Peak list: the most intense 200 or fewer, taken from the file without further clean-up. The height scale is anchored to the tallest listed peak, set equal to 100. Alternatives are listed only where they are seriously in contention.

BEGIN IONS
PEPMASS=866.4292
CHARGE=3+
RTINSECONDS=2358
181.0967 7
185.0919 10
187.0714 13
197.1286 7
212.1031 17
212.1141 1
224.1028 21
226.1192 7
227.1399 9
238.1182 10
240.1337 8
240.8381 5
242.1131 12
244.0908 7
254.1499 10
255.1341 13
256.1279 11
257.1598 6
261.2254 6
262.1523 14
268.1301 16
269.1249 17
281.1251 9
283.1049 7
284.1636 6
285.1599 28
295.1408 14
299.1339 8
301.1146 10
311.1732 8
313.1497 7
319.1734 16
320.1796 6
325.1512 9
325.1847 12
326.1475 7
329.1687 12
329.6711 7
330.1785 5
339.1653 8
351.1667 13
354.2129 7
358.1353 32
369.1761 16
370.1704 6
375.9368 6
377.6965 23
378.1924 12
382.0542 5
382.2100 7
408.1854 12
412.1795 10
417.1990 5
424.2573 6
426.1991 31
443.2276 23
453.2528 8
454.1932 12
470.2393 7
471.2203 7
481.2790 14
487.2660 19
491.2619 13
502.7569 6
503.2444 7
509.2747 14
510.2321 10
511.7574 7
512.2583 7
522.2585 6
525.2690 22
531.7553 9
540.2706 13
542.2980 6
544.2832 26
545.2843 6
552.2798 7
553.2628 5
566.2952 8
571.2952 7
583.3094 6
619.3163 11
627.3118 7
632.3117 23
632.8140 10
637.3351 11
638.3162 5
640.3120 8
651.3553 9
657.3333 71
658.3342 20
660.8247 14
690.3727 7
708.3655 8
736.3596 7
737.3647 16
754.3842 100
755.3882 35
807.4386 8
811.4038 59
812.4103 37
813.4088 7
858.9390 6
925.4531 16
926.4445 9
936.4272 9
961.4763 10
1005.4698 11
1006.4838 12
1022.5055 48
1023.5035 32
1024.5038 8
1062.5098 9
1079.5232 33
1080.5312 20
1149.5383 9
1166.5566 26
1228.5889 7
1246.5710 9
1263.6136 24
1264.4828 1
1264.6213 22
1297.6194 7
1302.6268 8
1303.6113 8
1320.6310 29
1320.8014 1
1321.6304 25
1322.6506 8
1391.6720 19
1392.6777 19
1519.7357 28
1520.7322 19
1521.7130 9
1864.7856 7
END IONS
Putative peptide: GENGIVGPTGPVGAAGPSGPNGPP[+15.9949]GPAGSR
Probability correct: 0.90
Alternatives: none close
Precursor error: +1.1 ppm | Matched intensity: 74% | Bonds covered: 20 of 29 | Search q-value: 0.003 | Protein match: Collagen alpha-2(I) chain (Col1a2, P02466) | Neutral mass: 2596.266 Da | Residues whose order the peaks leave open: G1-E2, V6-G7, P8-V12, G13-A14, P26-A27, S29-R30
Ions assigned:
- 185.0919: int PS
- 187.0714: b2
- 197.1286: int PV
- 212.1031: int PN
- 224.1028: int GPS-18
- 226.1192: int AGP
- 238.1182: int GPT-18
- 242.1131: int GPS
- 254.1499: int VGP
- 256.1279: int GPT
- 262.1523: y2
- 268.1301: int GPP[+15.9949]
- 269.1249: int GPN
- 283.1049: b3-18
- 299.1339: int GPSG
- 301.1146: b3
- 311.1732: int GPVG
- 313.1497: int GPTG
- 319.1734: y3
- 320.1796: y3 M+1
- 325.1512: int GPP[+15.9949]G
- 326.1475: int GPNG
- 329.1687: y7(2+)
- 329.6711: y7(2+) M+1
- 339.1653: int PSGP
- 358.1353: b4
- 369.1761: y8-17(2+)
- 377.6965: y8(2+)
- 443.2276: a5
- 454.1932: b5-17
- 470.2393: y5-17
- 471.2203: b5
- 487.2660: y5
- 502.7569: y11-18(2+)
- 503.2444: y11-17(2+)
- 509.2747: int PTGPVG
- 510.2321: int PSGPNG
- 511.7574: y11(2+)
- 512.2583: y11(2+) M+1
- 531.7553: y12-17(2+)
- 540.2706: y12(2+)
- 544.2832: y6
- 545.2843: y6 M+1
- 552.2798: b6-18
- 553.2628: b6-17
- 627.3118: b7
- 632.3117: y14(2+)
- 632.8140: y14(2+) M+1
- 640.3120: y7-17
- 657.3333: y7
- 658.3342: y7 M+1
- 660.8247: y15(2+)
- 737.3647: y8-17
- 754.3842: y8
- 755.3882: y8 M+1
- 811.4038: y9
- 812.4103: y9 M+1
- 813.4088: y9 M+2
- 925.4531: y10
- 961.4763: b11-18
- 1005.4698: y11-17
- 1022.5055: y11
- 1023.5035: y11 M+1
- 1024.5038: y11 M+2
- 1062.5098: y12-17
- 1079.5232: y12
- 1080.5312: y12 M+1
- 1149.5383: y13-17
- 1166.5566: y13
- 1246.5710: y14-17
- 1263.6136: y14
- 1264.6213: y14 M+1
- 1302.6268: y15-18
- 1303.6113: y15-17
- 1320.6310: y15
- 1321.6304: y15 M+1
- 1391.6720: y16
- 1392.6777: y16 M+1
- 1519.7357: y18
- 1520.7322: y18 M+1

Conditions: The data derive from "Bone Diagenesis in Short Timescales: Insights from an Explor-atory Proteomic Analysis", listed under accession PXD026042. Taxon: Rattus rattus. The sample: material: limb bone; extract: acid-insoluble guanidine hydrochloride extract. The protease used was trypsin. Acquired on Q Exactive HF.